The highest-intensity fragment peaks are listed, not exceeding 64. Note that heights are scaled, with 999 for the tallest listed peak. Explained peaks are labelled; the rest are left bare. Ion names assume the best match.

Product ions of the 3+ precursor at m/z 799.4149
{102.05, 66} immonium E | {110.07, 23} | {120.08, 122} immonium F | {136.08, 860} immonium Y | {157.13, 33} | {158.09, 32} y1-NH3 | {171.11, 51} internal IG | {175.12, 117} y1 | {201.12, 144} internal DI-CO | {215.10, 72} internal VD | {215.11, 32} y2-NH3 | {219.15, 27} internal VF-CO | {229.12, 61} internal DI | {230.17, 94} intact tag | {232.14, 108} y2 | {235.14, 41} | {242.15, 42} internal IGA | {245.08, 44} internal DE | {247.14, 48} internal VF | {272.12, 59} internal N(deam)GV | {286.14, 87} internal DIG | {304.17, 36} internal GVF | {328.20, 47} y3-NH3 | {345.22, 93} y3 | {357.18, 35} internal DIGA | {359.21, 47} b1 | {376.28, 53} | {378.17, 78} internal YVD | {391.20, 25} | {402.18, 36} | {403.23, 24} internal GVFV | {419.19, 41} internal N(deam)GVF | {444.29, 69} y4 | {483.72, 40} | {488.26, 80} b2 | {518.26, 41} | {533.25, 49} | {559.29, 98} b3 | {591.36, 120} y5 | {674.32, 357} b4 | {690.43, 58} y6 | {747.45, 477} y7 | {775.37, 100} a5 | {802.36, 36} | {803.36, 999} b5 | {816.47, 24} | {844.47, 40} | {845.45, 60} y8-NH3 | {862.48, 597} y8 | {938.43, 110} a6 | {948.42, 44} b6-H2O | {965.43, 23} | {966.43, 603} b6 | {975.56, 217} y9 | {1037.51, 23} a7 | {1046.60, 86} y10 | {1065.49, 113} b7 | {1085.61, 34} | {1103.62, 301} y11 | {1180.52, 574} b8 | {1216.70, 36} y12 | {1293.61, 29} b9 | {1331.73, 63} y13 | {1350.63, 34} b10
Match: (tmt)-EEADEYVDIGALN(deam)GVFVLGR
Confidence: 0.99
Elemental formula: C104[13C]4H167N24[15N]O36
Monoisotopic mass: 2395.2110 Da
Error: +4.9 ppm
Explained intensity: 94%
Protein: ATP-citrate synthase (Acly, P16638)
Protein's organism: Rattus norvegicus
Precursor neutral mass: 2395.223 Da
Order not shown by the fragments: none

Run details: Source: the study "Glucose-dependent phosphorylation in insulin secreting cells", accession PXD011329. Species of origin: Rattus norvegicus. Conditions of this sample: strain: INS-1E; material: cell lysate; medium: Krebs-Ringer bicarbonate HEPES buffer; extract: TiO2 phosphopeptide-enriched; multiplexed conditions: high glucose 16.7 mM and low glucose 2.5 mM at 5, 30 and 60 min. Enzyme: trypsin. Run on LTQ Orbitrap Elite.